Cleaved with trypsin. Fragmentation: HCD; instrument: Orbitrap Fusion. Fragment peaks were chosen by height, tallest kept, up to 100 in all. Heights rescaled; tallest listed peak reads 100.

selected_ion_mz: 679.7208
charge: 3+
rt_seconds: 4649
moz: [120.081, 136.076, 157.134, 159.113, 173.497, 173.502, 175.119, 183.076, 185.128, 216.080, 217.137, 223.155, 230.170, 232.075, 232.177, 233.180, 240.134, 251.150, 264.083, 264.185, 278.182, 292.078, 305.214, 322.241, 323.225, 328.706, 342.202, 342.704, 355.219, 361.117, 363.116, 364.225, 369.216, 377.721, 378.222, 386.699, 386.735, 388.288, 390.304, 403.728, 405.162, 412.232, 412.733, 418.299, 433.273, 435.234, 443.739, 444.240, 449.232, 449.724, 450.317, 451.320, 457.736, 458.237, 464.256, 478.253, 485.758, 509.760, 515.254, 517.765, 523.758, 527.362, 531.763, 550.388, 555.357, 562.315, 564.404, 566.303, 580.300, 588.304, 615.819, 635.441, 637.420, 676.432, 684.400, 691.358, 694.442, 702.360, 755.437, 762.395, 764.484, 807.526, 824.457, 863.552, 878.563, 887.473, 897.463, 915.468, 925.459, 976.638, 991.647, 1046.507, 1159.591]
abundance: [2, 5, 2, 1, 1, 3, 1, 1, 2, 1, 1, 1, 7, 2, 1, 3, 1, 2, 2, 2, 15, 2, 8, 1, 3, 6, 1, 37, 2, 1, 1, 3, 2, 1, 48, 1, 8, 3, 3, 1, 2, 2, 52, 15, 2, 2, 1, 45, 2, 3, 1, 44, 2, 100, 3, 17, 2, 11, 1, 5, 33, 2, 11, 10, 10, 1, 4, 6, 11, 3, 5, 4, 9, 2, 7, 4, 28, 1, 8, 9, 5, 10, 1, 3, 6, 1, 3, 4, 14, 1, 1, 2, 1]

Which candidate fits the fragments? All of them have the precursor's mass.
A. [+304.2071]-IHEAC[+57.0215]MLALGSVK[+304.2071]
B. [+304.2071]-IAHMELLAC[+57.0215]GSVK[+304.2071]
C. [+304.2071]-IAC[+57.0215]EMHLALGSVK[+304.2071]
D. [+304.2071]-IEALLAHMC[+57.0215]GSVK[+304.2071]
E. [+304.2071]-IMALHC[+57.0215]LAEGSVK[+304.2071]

Option A. How many b and y ions does each candidate match? 21 for A, 6 for B, 13 for C, 5 for D and 5 for E.

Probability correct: 99%
Peak annotations:
157.134  int LA-CO
185.128  int LA
232.075  int AC[+57.0215]
264.083  int C[+57.0215]M-CO
278.182  b2²⁺
292.078  int C[+57.0215]M
305.214  tag ion
342.704  b3²⁺
361.117  int EAC[+57.0215]
363.116  int AC[+57.0215]M
369.216  b4-H2O²⁺
378.222  b4²⁺
390.304  a1
405.162  int C[+57.0215]ML
418.299  b1
449.232  b5-H2O²⁺
451.320  y1
458.237  b5²⁺
523.758  b6²⁺
527.362  a2
550.388  y2
555.357  b2
580.300  b7²⁺
615.819  b8²⁺
637.420  y3
676.432  y4-H2O
684.400  b3
694.442  y4
755.437  b4
807.526  y5
878.563  y6
887.473  a5
897.463  b5-H2O
915.468  b5
991.647  y7
1046.507  b6
1159.591  b7